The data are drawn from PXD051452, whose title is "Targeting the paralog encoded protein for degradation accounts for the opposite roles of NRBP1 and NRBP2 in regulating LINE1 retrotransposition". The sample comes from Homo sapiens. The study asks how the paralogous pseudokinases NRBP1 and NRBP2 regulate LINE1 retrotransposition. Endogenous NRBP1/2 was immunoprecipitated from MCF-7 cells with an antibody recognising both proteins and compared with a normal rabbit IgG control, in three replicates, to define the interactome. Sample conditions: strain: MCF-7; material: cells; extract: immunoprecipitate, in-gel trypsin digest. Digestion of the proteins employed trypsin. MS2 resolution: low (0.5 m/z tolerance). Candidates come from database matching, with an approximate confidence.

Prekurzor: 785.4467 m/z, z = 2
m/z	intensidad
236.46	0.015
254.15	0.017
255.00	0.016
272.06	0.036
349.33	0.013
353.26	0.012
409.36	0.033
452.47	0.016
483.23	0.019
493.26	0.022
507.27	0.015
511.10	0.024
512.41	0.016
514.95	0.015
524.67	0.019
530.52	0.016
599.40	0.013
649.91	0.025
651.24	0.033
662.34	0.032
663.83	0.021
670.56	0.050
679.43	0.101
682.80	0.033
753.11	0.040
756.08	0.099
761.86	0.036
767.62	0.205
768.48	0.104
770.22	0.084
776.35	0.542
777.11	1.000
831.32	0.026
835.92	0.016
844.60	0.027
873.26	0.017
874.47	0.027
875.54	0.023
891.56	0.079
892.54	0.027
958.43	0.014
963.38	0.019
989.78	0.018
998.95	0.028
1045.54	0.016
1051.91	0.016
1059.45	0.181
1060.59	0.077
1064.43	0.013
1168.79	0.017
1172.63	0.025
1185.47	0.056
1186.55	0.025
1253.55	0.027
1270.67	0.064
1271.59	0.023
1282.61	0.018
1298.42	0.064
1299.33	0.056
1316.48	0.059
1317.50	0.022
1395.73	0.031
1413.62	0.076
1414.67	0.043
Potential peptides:
1. RPGSLPAPPPSQLPR, confident
Calculated mass: 1568.8787 Da
Precursor mass error: +0.1 ppm
Intensity explained: 23%
Cleavages seen: 7 of 14
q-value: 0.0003
Protein match: Homeobox protein cut-like 1 (CUX1, P39880)
Protein positions: 422-436
Organism: Homo sapiens
Labelled peaks: 1059.45 is y10, 679.43 is b7, 1060.59 is y10 isotope, 1413.62 is y14, 1270.67 is a13, 1316.48 is y13, 1185.47 is b12, 1414.67 is y14 isotope, 272.06 is y2, 651.24 is a7, 662.34 is b7-NH3, 874.47 is y8-NH3, 1186.55 is b12 isotope, 1172.63 is y11, 511.10 is b5, 1317.50 is y13 isotope, 493.26 is b5-H2O